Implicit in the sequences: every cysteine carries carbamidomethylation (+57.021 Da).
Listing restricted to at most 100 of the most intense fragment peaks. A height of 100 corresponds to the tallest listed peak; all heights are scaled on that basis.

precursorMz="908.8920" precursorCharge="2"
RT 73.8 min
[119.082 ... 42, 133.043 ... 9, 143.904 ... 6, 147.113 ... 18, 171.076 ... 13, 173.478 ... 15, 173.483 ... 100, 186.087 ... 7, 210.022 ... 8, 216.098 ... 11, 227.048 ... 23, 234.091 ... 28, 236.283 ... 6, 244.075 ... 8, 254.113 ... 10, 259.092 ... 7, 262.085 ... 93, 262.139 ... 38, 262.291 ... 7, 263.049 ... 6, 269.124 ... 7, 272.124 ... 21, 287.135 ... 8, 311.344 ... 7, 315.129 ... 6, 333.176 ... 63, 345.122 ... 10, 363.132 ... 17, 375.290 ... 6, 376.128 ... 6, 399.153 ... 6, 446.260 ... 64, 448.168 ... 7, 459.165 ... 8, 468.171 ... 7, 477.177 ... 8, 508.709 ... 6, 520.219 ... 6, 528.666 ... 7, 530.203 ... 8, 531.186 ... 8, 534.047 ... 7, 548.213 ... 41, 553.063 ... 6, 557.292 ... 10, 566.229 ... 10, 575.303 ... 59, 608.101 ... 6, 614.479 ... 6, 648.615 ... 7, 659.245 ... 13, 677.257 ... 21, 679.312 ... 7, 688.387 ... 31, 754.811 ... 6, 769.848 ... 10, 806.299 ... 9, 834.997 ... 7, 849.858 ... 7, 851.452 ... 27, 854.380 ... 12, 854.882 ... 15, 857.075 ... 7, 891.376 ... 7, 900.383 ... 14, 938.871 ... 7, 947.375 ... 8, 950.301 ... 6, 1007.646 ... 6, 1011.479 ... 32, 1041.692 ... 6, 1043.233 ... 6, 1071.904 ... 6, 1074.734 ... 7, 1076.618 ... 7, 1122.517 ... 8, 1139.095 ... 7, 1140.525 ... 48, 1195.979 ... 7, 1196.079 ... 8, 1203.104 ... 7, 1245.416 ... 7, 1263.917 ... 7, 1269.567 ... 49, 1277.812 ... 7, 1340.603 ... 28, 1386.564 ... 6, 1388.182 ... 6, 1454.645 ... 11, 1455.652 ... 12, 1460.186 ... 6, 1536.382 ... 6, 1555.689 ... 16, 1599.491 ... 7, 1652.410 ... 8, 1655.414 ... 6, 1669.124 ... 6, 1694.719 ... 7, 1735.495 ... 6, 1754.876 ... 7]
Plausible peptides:
- TCTNAEECYIELADK (confidence 0.99)
Theoretical neutral mass: 1815.7655 Da | Mass error: +2.2 ppm | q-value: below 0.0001 | Source protein: UDP-arabinopyranose mutase (EZY11, A2PZC2) | Residues: 295-309 | Protein's organism: Chlamydomonas reinhardtii | Precursor neutral mass: 1815.769 Da | Order taken from the database: T1-C2
Fragment ions: 262.085 [b2], 446.260 [y4], 333.176 [y3], 575.303 [y5], 1269.567 [y10], 1140.525 [y9], 548.213 [b5], 262.139 [y2], 1011.479 [y8], 688.387 [y6], 234.091 [a2], 1340.603 [y11], 851.452 [y7], 677.257 [b6], 147.113 [y1], 363.132 [b3], 1555.689 [y13], 900.383 [parent-NH3^2], 659.245 [b6-H2O], 1455.652 [y12 M+1], 216.098 [internal TN], 1454.645 [y12], 566.229 [internal ECYI], 345.122 [b3-H2O], 557.292 [y5-H2O], 133.043 [imm C(cam)], 806.299 [b7], 244.075 [b2-H2O], 477.177 [b4], 287.135 [internal TNA], 531.186 [b5-NH3], 459.165 [b4-H2O], 1122.517 [y9-H2O], 530.203 [b5-H2O], 259.092 [internal EE], 269.124 [internal TNA-H2O], 849.858 [y14-NH3^2], 186.087 [internal NA], 520.219 [a5], 376.128 [internal CTN], 315.129 [internal NAE]

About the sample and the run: Sample organism: Chlamydomonas reinhardtii. The sample: material: soluble secretome of mating gametes; extract: SDS-PAGE gel slice, tryptic digest. Digest: trypsin. Peptides were fragmented with HCD and the spectra were recorded on Orbitrap Fusion.